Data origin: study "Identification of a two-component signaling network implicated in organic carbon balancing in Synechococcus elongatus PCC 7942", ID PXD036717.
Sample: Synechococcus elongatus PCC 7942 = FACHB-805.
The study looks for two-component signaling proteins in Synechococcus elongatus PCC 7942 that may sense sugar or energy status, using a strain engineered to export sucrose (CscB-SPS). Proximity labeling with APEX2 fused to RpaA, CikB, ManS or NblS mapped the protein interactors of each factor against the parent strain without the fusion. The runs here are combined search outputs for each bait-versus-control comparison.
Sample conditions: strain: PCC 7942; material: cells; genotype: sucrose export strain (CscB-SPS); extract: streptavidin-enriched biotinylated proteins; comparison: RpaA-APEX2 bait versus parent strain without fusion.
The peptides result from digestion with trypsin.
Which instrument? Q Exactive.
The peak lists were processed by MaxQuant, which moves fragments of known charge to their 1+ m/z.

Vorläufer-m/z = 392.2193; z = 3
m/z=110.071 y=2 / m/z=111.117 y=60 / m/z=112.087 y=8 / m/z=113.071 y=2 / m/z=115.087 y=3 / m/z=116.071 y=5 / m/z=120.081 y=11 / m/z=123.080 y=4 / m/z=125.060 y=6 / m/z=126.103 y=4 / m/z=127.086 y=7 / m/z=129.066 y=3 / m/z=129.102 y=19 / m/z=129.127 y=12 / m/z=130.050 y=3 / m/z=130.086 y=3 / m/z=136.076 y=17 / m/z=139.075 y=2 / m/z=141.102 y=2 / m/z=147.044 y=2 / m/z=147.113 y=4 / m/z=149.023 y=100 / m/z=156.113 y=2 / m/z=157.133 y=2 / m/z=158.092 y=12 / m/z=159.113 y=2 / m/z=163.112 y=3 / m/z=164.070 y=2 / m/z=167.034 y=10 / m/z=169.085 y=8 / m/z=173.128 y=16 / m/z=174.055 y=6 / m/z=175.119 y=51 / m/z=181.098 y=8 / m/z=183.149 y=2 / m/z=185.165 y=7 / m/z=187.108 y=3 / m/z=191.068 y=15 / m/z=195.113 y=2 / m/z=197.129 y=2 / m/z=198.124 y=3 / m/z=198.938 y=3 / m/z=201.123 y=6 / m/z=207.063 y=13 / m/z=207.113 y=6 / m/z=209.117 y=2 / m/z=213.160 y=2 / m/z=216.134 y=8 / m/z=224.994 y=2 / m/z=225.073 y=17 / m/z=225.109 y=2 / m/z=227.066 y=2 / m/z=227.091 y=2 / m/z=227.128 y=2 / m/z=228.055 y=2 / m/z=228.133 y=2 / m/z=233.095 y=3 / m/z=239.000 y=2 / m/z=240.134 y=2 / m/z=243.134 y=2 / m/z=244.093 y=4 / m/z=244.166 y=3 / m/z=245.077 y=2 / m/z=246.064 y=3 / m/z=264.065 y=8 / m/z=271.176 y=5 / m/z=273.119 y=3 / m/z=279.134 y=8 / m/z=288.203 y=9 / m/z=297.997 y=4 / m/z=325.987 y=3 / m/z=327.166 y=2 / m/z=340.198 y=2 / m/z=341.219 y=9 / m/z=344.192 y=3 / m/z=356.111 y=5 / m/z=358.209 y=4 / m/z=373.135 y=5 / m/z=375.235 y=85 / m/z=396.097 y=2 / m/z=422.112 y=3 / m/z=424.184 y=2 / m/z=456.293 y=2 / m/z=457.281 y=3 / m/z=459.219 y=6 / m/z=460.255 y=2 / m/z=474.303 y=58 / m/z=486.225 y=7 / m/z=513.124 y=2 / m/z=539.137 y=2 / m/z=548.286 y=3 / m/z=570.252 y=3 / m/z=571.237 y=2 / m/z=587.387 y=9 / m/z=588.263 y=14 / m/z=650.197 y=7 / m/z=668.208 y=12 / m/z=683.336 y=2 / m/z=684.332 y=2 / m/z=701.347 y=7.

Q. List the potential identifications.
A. SKQDELVSLR
Assignment confidence: 98%

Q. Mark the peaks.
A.
112.087 → imm. R-NH3
158.092 → y1-NH3
175.119 → y1
198.124 → b2-H2O
216.134 → b2
271.176 → y2-NH3
288.203 → y2
327.166 → b3-NH3
344.192 → b3
358.209 → y3-NH3
373.135 → QDE internal
375.235 → y3
456.293 → y4-H2O
457.281 → y4-NH3
459.219 → b4
474.303 → y4
570.252 → b5-H2O
571.237 → b5-NH3
587.387 → y5
588.263 → b5
683.336 → b6-H2O
701.347 → b6

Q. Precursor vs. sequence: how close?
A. m/z (calc) = 392.2191; error = +0.6 ppm.

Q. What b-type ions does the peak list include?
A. b2, b3, b4, b5 and b6.